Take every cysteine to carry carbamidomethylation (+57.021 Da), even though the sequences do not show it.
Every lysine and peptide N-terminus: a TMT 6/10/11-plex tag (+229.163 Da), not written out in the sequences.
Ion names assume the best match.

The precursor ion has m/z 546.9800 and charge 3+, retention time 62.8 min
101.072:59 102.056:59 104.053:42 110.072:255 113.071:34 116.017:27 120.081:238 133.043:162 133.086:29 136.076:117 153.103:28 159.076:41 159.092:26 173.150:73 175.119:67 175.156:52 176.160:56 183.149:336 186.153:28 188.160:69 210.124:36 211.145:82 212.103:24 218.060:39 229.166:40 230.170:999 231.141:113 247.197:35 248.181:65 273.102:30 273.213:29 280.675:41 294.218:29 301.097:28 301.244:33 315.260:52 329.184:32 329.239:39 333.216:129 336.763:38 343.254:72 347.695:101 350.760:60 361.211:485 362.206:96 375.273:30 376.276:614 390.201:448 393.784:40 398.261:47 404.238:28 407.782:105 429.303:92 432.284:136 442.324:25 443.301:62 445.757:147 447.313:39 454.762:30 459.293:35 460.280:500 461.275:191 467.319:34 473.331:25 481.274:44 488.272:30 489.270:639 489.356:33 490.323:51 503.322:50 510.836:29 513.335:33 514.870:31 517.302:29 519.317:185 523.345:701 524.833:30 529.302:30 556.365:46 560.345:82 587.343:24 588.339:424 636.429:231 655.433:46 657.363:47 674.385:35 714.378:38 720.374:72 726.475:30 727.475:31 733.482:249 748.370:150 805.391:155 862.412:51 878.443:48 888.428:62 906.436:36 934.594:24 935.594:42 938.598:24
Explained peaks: 120.081 immonium F, 133.043 immonium C(cam), 230.170 cleaved tag, 362.206 a1, 376.276 y1, 390.201 b1, 461.275 a2, 489.270 b2, 523.345 y2, 560.345 a3, 588.339 b3, 636.429 y3, 720.374 a4, 733.482 y4, 748.370 b4, 805.391 b5, 878.443 a6, 888.428 b6-H2O, 906.436 b6
Rank 1: CVVCGTPLFK
P(correct): 0.99
Modifications: only the fixed ones | Elemental formula: C68[13C]8H125N15[15N]2O18S2 | Matched intensity: 51% | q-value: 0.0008 | Protein's organism: Mus musculus | Residues the ladder does not order: none

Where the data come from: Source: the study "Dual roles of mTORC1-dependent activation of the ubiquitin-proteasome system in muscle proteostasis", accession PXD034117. Sample organism: Mus musculus. Recorded for this sample: material: skeletal muscle. The peptides result from digestion with trypsin. Measured on Q Exactive HF.